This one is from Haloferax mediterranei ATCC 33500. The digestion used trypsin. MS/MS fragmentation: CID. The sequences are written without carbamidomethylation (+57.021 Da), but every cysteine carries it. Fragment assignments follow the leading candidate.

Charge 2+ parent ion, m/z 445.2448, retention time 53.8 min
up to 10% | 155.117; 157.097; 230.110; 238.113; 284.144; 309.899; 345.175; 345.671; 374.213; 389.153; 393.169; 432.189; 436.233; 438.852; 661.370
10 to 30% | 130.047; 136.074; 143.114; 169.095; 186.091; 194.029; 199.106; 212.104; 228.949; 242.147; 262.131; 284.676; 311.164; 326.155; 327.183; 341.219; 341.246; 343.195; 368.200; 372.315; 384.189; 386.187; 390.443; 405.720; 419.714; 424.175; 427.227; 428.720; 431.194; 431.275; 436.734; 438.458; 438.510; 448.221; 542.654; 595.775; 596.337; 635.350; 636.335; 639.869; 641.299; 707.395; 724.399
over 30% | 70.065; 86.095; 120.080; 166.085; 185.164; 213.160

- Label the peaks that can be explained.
  m/z 166.085: y1 +F
m/z 448.221: y4 +PNA
m/z 213.160: b2 +VI
m/z 341.219: b3 +Q
m/z 724.399: b7
m/z 431.194: y4-NH3
m/z 635.350: b6-H2O
m/z 636.335: b6-NH3
m/z 185.164: a2
m/z 436.734: p-NH3^2+
m/z 212.104: internal PN
m/z 384.189: internal TPNA
m/z 70.065: immonium P
m/z 86.095: immonium L/I
m/z 120.080: immonium F

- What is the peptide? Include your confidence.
  - VIQTPNAF [0.90]

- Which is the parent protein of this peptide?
  Dipeptide/oligopeptide/nickel ABC transporter periplasmic substrate-binding protein (C439_05115, M0J317), residues 506 to 513 (other genes whose proteins hold it: 1).

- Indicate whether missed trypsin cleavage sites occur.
  There are none.